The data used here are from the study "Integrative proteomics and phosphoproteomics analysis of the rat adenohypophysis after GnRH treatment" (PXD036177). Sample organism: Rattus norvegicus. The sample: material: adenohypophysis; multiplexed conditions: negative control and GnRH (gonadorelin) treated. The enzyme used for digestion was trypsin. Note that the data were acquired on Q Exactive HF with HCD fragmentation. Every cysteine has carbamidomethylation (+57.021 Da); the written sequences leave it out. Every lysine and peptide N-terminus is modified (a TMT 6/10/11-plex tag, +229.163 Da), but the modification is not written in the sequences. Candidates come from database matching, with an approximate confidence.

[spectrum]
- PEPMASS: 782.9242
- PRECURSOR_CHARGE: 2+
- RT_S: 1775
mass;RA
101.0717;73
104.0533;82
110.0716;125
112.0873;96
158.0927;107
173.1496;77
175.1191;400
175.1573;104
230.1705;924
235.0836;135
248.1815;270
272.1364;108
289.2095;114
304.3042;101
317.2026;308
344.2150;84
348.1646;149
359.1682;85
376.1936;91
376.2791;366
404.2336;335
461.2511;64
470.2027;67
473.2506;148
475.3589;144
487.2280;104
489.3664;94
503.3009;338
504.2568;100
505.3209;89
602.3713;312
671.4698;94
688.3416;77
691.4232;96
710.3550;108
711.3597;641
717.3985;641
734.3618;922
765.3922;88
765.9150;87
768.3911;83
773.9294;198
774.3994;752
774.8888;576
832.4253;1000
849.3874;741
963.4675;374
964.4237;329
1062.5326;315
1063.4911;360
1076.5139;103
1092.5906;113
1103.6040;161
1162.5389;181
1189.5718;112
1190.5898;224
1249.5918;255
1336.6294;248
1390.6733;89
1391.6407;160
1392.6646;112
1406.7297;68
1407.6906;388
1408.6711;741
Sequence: NEGGTWSVEK (good, 90%)
Modified residues: only the fixed ones | Monoisotopic mass: 1563.8299 Da | Error: +2.5 ppm | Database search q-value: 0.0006 | Source protein: Methanethiol oxidase (Selenbp1, Q8VIF7) | Organism: Rattus norvegicus | Precursor neutral mass: 1563.834 Da | Residues the ladder does not order: G3-T5, S7-V8
Marked peaks:
m/z 230.17: cleaved tag
m/z 344.22: b1
m/z 376.28: y1
m/z 473.25: b2
m/z 505.32: y2
m/z 688.34: b5
m/z 691.42: y4
m/z 773.93: prec-H2O(2+)
m/z 1092.59: y8
m/z 1189.57: b9